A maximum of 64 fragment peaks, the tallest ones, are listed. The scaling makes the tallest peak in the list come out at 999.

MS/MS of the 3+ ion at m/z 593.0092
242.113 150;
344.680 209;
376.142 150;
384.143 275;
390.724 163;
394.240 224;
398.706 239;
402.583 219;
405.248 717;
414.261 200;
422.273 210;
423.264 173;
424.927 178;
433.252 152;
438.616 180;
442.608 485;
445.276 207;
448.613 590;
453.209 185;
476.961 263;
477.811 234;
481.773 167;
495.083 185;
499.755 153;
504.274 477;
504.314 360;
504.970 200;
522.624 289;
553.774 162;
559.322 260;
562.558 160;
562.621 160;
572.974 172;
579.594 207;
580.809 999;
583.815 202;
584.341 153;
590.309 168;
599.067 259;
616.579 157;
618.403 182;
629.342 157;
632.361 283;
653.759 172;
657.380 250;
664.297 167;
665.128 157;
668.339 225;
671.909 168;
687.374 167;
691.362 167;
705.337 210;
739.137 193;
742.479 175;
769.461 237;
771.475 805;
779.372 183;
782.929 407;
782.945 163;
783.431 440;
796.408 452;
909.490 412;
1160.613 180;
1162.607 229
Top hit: VIKYLPGPLQDMFKK, toss-up or VLKYLPGPLQDMFKK, toss-up
Mass alone cannot separate the I and L versions.
Peak annotations (first sequence):
y3: 422.273
y5: 668.339
y6: 796.408
y6^2: 398.706
y7: 909.490
y10: 1160.613
y10^2: 580.809
y13^2: 782.929
b4: 504.314
b7: 771.475
y3-NH3: 405.248
y6-NH3: 779.372
y13^2 13C: 783.431

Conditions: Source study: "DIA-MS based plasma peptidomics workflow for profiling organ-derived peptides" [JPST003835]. The analysed material came from Mus musculus. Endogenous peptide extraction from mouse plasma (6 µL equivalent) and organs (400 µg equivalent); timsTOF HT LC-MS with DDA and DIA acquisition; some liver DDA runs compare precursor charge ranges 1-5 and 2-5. The sample: material: cerebellum; extract: endogenous peptide extract. No protease digestion was performed before the peptides were measured. The measurements were made on timsTOF HT.